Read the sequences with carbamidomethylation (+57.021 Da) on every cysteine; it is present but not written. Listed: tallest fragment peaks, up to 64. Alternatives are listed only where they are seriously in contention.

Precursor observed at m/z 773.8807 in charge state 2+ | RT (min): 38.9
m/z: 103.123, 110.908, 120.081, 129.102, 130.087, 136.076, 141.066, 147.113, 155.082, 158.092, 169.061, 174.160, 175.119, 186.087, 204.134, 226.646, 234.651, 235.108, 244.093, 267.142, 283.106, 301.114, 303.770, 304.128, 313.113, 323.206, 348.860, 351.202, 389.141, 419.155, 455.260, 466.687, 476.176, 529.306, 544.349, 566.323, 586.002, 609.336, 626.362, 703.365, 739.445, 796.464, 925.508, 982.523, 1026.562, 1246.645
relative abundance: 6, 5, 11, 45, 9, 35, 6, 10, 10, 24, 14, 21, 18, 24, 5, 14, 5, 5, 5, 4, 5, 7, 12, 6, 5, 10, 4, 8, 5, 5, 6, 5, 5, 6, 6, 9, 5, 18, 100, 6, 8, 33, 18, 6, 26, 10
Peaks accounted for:
175.12	y1
529.31	y5
626.36	y6
739.45	y7
796.46	y8
925.51	y9
1026.56	y10
1246.65	y12
186.09	b2
301.11	b3
455.26	y4-NH3
609.34	y6-NH3
169.06	b2-NH3
283.11	b3-H2O
158.09	a2
155.08	int PG
244.09	int ADG
351.20	int PGPV
136.08	Y immonium
Possible sequences: {"NADGYTEGIPGPVTR": "very high, 99%"}
Modified residues: none
Monoisotopic mass: 1545.7423 Da
Bond coverage: 9 of 14
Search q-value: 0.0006
From protein: Uncharacterized protein, isoform F (CG12634, M9NF03)
Measured neutral mass: 1545.747 Da
Order taken from the database: N1-A2, G4-Y5, G11-T14

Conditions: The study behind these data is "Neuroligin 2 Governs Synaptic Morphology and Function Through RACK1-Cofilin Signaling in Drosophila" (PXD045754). Organism of origin: Drosophila melanogaster. The proteins underwent trypsin digestion. The mass spectrometer used was Q Exactive, with HCD as the fragmentation method.